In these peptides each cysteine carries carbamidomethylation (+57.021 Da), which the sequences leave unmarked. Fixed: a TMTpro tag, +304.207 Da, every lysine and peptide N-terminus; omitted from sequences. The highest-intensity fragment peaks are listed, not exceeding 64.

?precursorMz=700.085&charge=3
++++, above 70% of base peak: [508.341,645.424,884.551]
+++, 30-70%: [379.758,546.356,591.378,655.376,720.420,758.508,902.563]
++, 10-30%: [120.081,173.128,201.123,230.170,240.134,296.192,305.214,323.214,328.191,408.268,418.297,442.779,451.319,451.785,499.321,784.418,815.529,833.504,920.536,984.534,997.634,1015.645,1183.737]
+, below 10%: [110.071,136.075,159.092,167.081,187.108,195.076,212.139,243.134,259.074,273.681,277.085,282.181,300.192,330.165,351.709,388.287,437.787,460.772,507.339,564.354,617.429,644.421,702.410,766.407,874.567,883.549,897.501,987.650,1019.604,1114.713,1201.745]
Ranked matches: {"IQVLGSLVSLEM(ox)GK": "very high"}
Formula: C81[13C]14H166N18[15N]4O27S; Intensity explained: 77%; Bonds covered: 13 of 13; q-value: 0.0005; Source protein: Alpha-aminoadipic semialdehyde dehydrogenase (ALDH7A1, P49419); Taxon: Homo sapiens; Order not fixed by the main ion series: none
Fragment ions: 173.128 = internal SL-CO, 187.108 = internal VS, 201.123 = internal SL, 243.134 = internal LE, 259.074 = internal EM(ox)-H2O, 277.085 = internal EM(ox), 282.181 = internal SLV-H2O, 296.192 = y3-CH4SO++, 300.192 = internal SLV, 305.214 = cleaved tag, 328.191 = y3++, 330.165 = internal SLE, 418.297 = b1, 451.319 = y1, 508.341 = y2, 546.356 = b2, 591.378 = y3-CH4SO, 617.429 = a3, 645.424 = b3, 655.376 = y3, 720.420 = y4-CH4SO, 758.508 = b4, 766.407 = y4-H2O, 784.418 = y4, 815.529 = b5, 833.504 = y5-CH4SO, 874.567 = a6, 884.551 = b6-H2O, 897.501 = y5, 902.563 = b6, 920.536 = y6-CH4SO, 984.534 = y6, 987.650 = a7, 997.634 = b7-H2O, 1015.645 = b7, 1019.604 = y7-CH4SO, 1114.713 = b8, 1183.737 = b9-H2O, 1201.745 = b9

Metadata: Sample source (organism): Homo sapiens. Proteolytic enzyme: trypsin. Instrument: Orbitrap Exploris 480 (fragmentation by HCD).